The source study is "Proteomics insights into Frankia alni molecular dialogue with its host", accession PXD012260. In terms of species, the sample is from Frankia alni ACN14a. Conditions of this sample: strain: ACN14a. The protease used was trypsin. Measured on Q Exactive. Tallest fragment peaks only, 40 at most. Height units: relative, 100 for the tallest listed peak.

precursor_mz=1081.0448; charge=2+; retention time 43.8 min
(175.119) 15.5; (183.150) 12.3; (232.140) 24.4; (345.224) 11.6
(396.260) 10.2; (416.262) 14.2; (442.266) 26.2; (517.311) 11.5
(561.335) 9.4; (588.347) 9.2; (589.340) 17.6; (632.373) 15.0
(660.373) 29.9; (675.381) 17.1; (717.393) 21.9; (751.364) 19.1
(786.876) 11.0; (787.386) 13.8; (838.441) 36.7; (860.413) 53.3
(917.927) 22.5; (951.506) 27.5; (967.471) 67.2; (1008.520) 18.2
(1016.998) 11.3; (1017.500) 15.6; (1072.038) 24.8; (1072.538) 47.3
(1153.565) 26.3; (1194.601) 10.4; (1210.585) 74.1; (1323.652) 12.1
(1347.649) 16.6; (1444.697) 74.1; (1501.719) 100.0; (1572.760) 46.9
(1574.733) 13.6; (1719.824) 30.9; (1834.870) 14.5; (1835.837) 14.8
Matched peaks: y1 175.119; y2 232.140; y3 345.224; y4 416.262; y5 517.311; y6 588.347; y7 675.381; y8 838.441; y10 1153.565; y11 1210.585; y12 1347.649; y13 1444.697; y14 1501.719; y14²⁺ 751.364; y15 1572.760; y15²⁺ 786.876; y16 1719.824; y16²⁺ 860.413; y17 1834.870; y17²⁺ 917.927; y19²⁺ 1016.998; b4 442.266; b5 589.340; b6 660.373; b7 717.393; b9 951.506; b10 1008.520; b11 1194.601; b12 1323.652; a5 561.335; a6 632.373; precursor-H2O²⁺ 1072.038; precursor-NH3²⁺ 1072.538; y19²⁺ iso1 1017.500
Leading candidate: KVVDFAGPHGWEYSATALGR 0.99
Modified residues: none; Monoisotopic mass: 2160.0752 Da; Precursor mass error: -0.1 ppm; Bond coverage: 18 of 19; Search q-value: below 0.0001; Source protein: Type 1 encapsulin shell protein (FRAAL4503, Q0RH88); Organism: Frankia alni; Neutral mass: 2160.075 Da; Residues the ladder does not order: none